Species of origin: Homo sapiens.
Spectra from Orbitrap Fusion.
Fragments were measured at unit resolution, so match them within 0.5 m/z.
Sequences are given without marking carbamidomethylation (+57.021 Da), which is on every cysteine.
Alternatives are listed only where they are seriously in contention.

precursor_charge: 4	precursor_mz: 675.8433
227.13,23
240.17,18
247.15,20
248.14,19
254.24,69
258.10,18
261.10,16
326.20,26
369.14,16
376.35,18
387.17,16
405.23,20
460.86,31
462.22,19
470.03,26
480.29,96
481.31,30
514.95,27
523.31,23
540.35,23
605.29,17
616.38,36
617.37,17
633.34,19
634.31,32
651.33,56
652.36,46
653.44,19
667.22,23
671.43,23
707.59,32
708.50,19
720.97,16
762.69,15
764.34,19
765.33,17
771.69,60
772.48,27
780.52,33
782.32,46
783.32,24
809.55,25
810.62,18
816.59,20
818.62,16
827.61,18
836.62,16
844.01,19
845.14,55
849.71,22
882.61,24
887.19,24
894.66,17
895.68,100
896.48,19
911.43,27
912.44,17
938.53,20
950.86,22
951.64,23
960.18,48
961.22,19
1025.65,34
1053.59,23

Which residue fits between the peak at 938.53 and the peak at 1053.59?
The gap equals 115.06 and corresponds to aspartate (D), which has a residue mass of 115.03.

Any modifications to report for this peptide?
Yes. The peptide carries the following: a heavy SILAC label on K1, a heavy SILAC label on K13, a heavy SILAC label on K17, a heavy SILAC label on K18 and a heavy SILAC label on K22.

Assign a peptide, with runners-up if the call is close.
K[+8.0142]QEEQMETEQQNK[+8.0142]DEGK[+8.0142]K[+8.0142]PEVK[+8.0142] [almost certain]

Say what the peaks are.
ion	m/z
y15++	895.68
y4	480.29
y2	254.24
b5	651.33
y14++	845.14
y16++	960.18
b6	782.32
y5	616.38
y17++	1025.65
y13++	780.52
b5-NH3	634.31
y4 iso1	481.31
b7	911.43
b5++	326.20
y8++	470.03
y7	809.55
b6 iso1	783.32
precursor-H2O++++	671.43
b4	523.31
y9	1053.59
y8	938.53
b2-H2O	247.15
y7++	405.23
b5-H2O	633.34
b6-H2O	764.34
b7 iso1	912.44
y5 iso1	617.37

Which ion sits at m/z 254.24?
The ion y2 accounts for m/z 254.24: the last 2 residues (VK), charge 1+.